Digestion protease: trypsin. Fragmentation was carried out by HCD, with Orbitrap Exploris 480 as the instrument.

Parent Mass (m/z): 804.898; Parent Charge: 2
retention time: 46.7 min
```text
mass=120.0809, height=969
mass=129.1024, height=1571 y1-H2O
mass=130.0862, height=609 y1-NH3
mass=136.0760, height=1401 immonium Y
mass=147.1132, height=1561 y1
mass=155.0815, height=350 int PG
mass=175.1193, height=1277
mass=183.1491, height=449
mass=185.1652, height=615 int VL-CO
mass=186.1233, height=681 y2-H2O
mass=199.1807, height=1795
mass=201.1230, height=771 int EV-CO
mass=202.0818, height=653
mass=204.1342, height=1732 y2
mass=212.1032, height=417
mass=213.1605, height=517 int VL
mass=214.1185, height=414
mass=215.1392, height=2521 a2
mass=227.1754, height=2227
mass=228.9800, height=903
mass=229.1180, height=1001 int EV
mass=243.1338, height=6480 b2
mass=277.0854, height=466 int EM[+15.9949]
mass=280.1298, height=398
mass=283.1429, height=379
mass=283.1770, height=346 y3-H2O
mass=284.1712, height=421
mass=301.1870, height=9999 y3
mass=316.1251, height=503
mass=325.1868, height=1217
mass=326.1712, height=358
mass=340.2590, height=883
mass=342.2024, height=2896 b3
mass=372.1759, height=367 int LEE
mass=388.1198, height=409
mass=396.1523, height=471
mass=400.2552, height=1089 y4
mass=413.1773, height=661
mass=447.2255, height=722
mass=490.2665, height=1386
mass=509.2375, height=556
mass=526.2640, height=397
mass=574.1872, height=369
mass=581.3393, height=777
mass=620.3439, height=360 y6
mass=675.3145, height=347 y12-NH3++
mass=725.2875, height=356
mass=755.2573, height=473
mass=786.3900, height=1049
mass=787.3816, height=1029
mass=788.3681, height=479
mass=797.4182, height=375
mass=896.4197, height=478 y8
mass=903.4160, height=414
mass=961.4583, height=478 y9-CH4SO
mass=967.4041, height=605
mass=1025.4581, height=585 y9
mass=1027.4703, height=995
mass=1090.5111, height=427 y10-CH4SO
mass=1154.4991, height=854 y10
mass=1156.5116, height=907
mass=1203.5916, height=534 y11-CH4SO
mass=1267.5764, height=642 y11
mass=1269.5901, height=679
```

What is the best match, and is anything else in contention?
IEVLEEM[+15.9949]EGYVPGK
Confidence in the match: 0.99

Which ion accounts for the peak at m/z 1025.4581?
m/z 1025.4581 is assigned as y9, that is, the last 9 residues (EMEGYVPGK), charge 1+.